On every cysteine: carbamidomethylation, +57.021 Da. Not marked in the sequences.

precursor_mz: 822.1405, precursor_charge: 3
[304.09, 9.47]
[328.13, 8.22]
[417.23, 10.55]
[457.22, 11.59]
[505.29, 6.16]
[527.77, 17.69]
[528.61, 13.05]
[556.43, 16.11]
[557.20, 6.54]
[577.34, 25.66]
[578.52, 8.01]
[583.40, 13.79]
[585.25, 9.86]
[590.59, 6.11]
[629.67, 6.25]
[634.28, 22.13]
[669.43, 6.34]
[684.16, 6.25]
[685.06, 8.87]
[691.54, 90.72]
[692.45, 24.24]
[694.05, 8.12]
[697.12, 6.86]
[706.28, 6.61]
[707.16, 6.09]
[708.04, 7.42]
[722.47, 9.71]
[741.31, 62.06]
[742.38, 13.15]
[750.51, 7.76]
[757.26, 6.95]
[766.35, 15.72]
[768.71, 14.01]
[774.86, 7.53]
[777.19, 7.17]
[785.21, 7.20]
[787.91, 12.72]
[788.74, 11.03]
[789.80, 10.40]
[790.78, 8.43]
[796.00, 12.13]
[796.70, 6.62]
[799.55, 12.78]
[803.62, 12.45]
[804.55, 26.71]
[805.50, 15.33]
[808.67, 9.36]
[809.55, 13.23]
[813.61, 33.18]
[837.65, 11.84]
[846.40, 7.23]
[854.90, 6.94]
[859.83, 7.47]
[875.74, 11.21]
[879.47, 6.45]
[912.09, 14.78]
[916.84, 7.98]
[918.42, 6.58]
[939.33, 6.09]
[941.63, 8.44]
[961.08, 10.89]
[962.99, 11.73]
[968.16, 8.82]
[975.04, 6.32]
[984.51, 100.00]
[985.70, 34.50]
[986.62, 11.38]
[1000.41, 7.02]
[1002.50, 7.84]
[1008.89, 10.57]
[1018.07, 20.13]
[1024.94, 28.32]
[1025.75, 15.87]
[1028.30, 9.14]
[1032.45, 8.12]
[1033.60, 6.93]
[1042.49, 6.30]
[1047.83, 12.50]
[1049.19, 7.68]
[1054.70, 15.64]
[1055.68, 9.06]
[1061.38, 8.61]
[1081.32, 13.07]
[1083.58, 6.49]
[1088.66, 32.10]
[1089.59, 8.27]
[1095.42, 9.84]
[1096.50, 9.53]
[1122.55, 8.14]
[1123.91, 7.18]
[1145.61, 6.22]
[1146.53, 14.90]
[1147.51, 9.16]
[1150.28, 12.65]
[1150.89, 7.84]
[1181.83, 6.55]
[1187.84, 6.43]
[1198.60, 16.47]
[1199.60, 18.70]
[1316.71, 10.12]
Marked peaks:
304.09	y2
417.23	y3
984.51	y8
1083.58	y9
1198.60	y10
941.63	b9
1054.70	b10
527.77	b10 2+
577.34	b11 2+
691.54	b13 2+
741.31	b14 2+
918.42	b17 2+
968.16	b18 2+
1024.94	b19 2+
1081.32	b20 2+
1145.61	b21 2+
985.70	y8 M+1
Proposed peptides: {"ALGIKPDVFIVLDVPEEVLIER": 0.99}
Mods: none
Calculated monoisotopic mass: 2463.3989 Da
Source protein: adenylate kinase (KP509_13G038800, A0A8T2TKA4)
Residues: 184-205
Taxon: Ceratopteris richardii
Residues whose order the peaks leave open: A1-F9, P15-E17

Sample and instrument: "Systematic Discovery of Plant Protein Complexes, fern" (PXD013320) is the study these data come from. Species of origin: Ceratopteris richardii. Sample conditions: run type: fraction series; material: frond extract; extract: native extract, size exclusion chromatography. The sample was digested using trypsin. Instrument | Orbitrap Fusion. Fragment m/z values are accurate only to about 0.5.